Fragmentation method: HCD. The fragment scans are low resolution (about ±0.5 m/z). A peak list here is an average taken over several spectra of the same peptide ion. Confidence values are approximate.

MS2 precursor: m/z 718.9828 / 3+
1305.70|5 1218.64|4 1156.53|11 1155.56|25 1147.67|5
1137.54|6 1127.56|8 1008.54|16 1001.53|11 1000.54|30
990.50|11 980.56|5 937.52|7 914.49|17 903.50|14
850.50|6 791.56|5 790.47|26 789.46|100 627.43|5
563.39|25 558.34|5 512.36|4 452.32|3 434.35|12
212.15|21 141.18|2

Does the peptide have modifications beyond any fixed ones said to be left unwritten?
No modification to report.

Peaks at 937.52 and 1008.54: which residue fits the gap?
The interval measures 71.02 and matches alanine (A), residue mass 71.04.

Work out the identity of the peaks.
  434.35 y3
  563.39 y4
  789.46 y6
  903.50 y7
  452.32 y7 2+
  1000.54 y8
  1147.67 y9
  1218.64 y10
  1305.70 y11
  850.50 b6
  937.52 b7
  1008.54 b8
  1155.56 b9
  990.50 b8-H2O
  1137.54 b9-H2O
  980.56 a8
  1127.56 a9
  790.47 y6 isotope
  1001.53 y8 isotope
  1156.53 b9 isotope

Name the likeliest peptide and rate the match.
YFTWDHSAFPNPEEMQR
How sure: 99%